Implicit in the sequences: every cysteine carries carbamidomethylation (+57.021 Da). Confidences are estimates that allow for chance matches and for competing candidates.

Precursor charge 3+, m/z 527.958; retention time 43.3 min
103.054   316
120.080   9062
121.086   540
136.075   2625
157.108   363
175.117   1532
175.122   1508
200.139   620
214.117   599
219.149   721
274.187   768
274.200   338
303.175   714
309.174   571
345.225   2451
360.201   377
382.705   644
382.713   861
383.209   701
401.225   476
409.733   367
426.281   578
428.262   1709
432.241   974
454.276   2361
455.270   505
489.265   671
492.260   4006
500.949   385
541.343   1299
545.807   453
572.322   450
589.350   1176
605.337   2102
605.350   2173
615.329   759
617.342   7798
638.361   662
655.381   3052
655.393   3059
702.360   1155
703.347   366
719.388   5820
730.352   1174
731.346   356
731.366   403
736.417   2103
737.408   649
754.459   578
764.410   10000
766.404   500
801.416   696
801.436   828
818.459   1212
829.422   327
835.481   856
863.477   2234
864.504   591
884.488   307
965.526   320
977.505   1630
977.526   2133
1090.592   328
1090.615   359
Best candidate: RPSLYFVNLM[Oxidation]AVR (confidence 0.99)
Modified residues: oxidation on M10
Bond coverage: 9 of 12
Measured neutral mass: 1580.852 Da
Order not fixed by the main ion series: R1-L4
Matched peaks:
  764.410 b6
  120.080 imm. F
  617.342 b5
  719.388 y6
  492.260 y4
  655.393 y6-64
  136.075 imm. Y
  345.225 y3
  454.276 b4
  863.477 b7
  605.350 y5
  977.526 b8
  736.417 a6
  428.262 y4-64
  175.117 y1
  541.343 y5-64
  818.459 y7
  589.350 a5
  702.360 y6-17
  432.241 b7^2
  835.481 a7
  801.436 y7-17
  274.187 y2
  303.175 y5^2
  489.265 b8^2
  382.705 b6^2
  214.117 internal VN
  426.281 a4
  754.459 y7-64
  309.174 b5^2
  121.086 imm. F M+1
  545.807 b9^2
  360.201 y6^2
  409.733 y7^2
  157.108 y1-18
  1090.615 b9
  965.526 y8

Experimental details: The sample originates from Vitis vinifera. Apoplastic fluid from vacuum-infiltrated leaves; proteins precipitated with ammonium acetate in methanol, separated by 1D gel into two fractions, in-gel trypsin digestion; nanoLC425 Eksigent coupled to a TripleTOF 6600, search against NCBI Vitis vinifera. Conditions of this sample: material: leaf apoplastic fluid; extract: apoplastic proteins, methanol/ammonium acetate precipitated, in-gel trypsin digest. The proteins underwent trypsin digestion. Data acquired on TripleTOF 6600.